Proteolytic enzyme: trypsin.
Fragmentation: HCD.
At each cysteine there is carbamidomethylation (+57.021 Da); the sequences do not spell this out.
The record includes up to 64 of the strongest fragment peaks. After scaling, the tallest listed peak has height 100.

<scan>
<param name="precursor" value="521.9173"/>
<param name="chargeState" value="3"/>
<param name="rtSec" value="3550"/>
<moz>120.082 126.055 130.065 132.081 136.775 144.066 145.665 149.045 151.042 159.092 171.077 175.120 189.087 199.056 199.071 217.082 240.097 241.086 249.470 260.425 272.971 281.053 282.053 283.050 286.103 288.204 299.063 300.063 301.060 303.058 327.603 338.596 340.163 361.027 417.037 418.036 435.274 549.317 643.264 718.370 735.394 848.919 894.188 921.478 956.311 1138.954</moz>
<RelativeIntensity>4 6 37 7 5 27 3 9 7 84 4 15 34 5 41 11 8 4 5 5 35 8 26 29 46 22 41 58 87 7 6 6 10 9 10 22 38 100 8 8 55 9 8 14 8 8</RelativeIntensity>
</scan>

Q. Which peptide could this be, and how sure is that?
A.
1. DTSPGGQWWNFLR [confident, 99%]

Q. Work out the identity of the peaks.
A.
y1	175.120
y2	288.204
y3	435.274
y4	549.317
y5	735.394
y6	921.478
b2	217.082
b7	643.264
y5-NH3	718.370
b2-H2O	199.071
b3-H2O	286.103
a2	189.087
int PGGQ	340.163
F immonium	120.082
W immonium	159.092

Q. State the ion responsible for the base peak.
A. The ion observed at m/z 549.317 is y4. It represents the last 4 residues (NFLR), charge 1+.